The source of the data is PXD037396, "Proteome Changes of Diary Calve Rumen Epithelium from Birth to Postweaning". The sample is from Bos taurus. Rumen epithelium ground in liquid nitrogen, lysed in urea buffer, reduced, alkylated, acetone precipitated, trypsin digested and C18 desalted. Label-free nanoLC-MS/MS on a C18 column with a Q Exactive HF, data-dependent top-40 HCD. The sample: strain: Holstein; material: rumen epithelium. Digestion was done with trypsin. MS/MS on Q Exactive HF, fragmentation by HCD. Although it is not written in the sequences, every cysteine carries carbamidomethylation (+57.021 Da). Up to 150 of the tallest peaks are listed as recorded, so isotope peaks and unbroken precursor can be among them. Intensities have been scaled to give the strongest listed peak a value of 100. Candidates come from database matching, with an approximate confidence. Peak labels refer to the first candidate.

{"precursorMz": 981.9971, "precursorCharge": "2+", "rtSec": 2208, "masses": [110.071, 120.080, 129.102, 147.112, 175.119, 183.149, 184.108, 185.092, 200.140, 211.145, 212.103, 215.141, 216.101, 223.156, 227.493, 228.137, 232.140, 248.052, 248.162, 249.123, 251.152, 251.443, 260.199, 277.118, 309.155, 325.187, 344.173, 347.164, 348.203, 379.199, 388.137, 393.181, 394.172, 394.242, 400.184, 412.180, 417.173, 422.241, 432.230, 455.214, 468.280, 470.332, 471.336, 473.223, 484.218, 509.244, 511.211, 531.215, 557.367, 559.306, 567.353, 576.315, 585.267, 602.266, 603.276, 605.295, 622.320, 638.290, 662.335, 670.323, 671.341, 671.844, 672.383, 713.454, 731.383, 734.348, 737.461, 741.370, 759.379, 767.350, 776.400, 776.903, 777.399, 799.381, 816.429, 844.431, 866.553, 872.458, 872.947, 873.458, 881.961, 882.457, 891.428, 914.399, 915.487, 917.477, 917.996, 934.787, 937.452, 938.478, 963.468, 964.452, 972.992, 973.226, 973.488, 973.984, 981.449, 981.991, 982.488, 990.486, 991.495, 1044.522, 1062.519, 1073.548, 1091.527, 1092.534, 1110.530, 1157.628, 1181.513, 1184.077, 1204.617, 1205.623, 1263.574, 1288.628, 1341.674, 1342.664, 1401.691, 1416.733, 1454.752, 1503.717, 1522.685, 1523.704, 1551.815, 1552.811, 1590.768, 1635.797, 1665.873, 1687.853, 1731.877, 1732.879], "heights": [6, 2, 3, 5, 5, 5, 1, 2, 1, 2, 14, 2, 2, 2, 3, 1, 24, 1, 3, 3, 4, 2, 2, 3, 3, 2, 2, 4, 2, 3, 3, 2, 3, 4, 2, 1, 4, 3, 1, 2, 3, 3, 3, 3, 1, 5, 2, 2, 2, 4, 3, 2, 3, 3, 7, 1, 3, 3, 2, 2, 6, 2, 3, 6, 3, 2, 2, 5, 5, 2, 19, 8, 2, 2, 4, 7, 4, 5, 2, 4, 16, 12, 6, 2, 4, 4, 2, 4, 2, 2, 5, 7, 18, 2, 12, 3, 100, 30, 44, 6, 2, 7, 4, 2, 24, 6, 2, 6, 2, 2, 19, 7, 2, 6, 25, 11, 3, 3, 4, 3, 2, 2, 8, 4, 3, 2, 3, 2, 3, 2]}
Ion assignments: y1 (175.119); y2 (232.140); y3 (347.164); y7 (776.400); y8 (891.428); y9 (990.486); y10 (1091.527); y11 (1204.617); y12 (1341.674); y12^2 (671.341); y13 (1454.752); y14 (1551.815); y15 (1665.873); y16^2 (881.961); y17^2 (917.477); b4 (412.180); b5 (509.244); b6 (622.320); b7 (759.379); b8 (872.458); b12 (1288.628); b16 (1731.877); y12-18^2 (662.335); y16-18^2 (872.947); b4-18 (394.172); b6-17 (605.295); b7-18 (741.370); a7 (731.383); prec-18^2 (972.992); internal PI-28 (183.149); internal PN-28 (184.108); internal PI (211.145); internal PN (212.103); internal LT (215.141); internal IH-28 (223.156); internal IH (251.152); internal PNP (309.155); internal NPI (325.187); internal PIH (348.203); internal PNPI (422.241); internal PNPIHL (672.383); Imm-H (110.071); y12^2 iso1 (671.844); y7 iso1 (777.399); b8 iso1 (873.458); y16^2 iso1 (882.457); prec-18^2 iso1 (973.488); prec-18^2 iso2 (973.984); y9 iso1 (991.495); y10 iso1 (1092.534); y11 iso1 (1205.623); y14 iso1 (1552.811); b16 iso1 (1732.879)
First choice: EAPNPIHLTVDTSLQN(deam)GR
Estimated probability: 0.99
Mods: deamidation on N16; Formula: C83H135N25O30; Precursor mass error: -0.5 ppm; Intensity explained: 46%; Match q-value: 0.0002; From protein: Eukaryotic translation initiation factor 3 subunit F (EIF3F, E1BLZ8); Location: 226-243; Taxon: Bos taurus